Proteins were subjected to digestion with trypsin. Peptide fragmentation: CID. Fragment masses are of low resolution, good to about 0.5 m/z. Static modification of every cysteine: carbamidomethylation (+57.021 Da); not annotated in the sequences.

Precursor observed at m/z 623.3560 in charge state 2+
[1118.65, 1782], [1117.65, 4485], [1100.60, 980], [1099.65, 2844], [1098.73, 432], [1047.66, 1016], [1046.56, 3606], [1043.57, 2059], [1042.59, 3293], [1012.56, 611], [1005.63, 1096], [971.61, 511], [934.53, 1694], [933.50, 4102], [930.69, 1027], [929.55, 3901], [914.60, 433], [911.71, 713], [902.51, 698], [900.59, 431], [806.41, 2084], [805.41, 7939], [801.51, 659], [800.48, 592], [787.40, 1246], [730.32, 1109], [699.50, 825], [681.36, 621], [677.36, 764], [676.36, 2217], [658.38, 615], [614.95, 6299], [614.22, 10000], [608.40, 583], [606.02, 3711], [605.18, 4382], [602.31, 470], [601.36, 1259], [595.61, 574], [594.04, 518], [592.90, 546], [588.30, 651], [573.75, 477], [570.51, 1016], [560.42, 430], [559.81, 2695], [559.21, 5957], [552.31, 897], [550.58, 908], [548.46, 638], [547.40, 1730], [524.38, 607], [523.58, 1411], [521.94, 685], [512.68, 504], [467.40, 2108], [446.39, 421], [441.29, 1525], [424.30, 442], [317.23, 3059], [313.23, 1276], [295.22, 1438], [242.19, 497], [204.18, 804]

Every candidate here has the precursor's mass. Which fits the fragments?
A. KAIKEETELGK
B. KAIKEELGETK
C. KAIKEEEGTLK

(A)
Tally of matched b and y ions: 22 for A, 15 for B and 15 for C.

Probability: 99%
What each peak is:
- y2, 204.18
- b3-18, 295.22
- b3, 313.23
- y3, 317.23
- b4-17, 424.30
- b4, 441.29
- y4, 446.39
- y8(2+), 467.40
- y5, 547.40
- y5 M+1, 548.46
- b10(2+) or y10-18(2+), 550.58
- b5-18, 552.31
- y10(2+), 559.21
- b5, 570.51
- precursor-18(2+), 614.22
- y6-18, 658.38
- y6, 676.36
- y6 M+1, 677.36
- b6-18, 681.36
- b6, 699.50
- y7-18, 787.40
- b7, 800.48
- y7, 805.41
- y7 M+1, 806.41
- b8, 929.55
- b8 M+1, 930.69
- y8, 933.50
- y8 M+1, 934.53
- b9, 1042.59
- b9 M+1, 1043.57
- y9, 1046.56
- y9 M+1, 1047.66
- b10, 1099.65
- y10, 1117.65
- y10 M+1, 1118.65